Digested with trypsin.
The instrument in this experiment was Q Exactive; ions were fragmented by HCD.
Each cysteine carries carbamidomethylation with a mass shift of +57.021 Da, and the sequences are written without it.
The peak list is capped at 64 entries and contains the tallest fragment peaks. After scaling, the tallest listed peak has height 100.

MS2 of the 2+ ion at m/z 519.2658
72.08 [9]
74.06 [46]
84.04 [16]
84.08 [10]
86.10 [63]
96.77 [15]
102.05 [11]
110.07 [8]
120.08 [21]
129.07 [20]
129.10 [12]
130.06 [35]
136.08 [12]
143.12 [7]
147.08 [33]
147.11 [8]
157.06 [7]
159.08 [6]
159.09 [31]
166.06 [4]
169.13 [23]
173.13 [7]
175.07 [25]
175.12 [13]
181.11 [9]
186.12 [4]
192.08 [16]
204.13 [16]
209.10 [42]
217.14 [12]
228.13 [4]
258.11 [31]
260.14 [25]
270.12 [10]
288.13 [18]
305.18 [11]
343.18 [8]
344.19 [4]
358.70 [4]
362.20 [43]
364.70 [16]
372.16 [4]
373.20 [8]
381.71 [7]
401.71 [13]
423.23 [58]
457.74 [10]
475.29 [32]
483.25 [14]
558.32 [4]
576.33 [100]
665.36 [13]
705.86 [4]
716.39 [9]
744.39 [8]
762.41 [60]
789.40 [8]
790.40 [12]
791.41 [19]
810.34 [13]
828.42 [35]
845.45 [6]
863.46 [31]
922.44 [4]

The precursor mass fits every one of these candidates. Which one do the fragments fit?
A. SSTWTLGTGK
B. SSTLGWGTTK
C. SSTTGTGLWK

A
b and y ions with a match: 10 for A, 5 for B and 5 for C.

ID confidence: 0.99
What each peak is: T immonium (74.06) | K-NH3 immonium (84.08) | L/I immonium (86.10) | y1-H2O (129.10) | a2 (147.08) | y1 (147.11) | b2-H2O (157.06) | internal-GT (159.08) | W immonium (159.09) | b2 (175.07) | y2-H2O (186.12) | y2 (204.13) | b3-H2O (258.11) | internal-TW-CO (260.14) | internal-TW-H2O (270.12) | internal-TW (288.13) | y3 (305.18) | y4-H2O (344.19) | y4 (362.20) | y7-NH3^2 (373.20) | y7^2 (381.71) | y8-H2O^2 (423.23) | y5 (475.29) | y6-H2O (558.32) | y6 (576.33) | y7 (762.41) | y8-H2O (845.45) | y8 (863.46)